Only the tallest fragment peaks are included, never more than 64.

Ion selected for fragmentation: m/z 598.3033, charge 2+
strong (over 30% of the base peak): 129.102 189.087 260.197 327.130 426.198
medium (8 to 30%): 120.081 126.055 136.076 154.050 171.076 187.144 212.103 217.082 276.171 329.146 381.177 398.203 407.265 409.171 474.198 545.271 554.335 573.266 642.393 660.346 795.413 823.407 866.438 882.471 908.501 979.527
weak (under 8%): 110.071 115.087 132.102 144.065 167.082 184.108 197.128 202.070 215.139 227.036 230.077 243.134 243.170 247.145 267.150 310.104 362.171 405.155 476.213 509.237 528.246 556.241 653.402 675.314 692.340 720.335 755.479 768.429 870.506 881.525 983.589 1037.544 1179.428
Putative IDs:
#1 SEPNDVFFKL - very high, 99%
Mods: none; Calculated mass: 1194.5921 Da; Error: -0.0 ppm; Share of listed intensity explained: 45%; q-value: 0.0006; From protein: Collagen alpha-3(VI) chain (COL6A3, P12111); Location: 2788-2797; Precursor neutral mass: 1194.592 Da; Residues whose order the peaks leave open: S1-E2
Assignments:
  120.081 imm. F
  132.102 y1
  189.087 a2
  217.082 b2
  243.170 y2-NH3
  260.197 y2
  327.130 internal PND
  329.146 internal NDV
  362.171 internal DVF
  407.265 y3
  426.198 internal PNDV
  476.213 internal NDVF
  509.237 internal DVFF
  554.335 y4
  573.266 internal PNDVF
  653.402 y5
  720.335 internal PNDVFF
  768.429 y6
  882.471 y7
  979.527 y8

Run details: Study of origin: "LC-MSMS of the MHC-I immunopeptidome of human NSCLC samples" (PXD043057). The sample was obtained from Homo sapiens. The sample: material: lung tumor tissue; clinical group: non-small cell lung carcinoma; extract: MHC class I immunoprecipitation (W6/32), eluted peptides. No protease digestion was performed before the peptides were measured. Source instrument: orbitrap.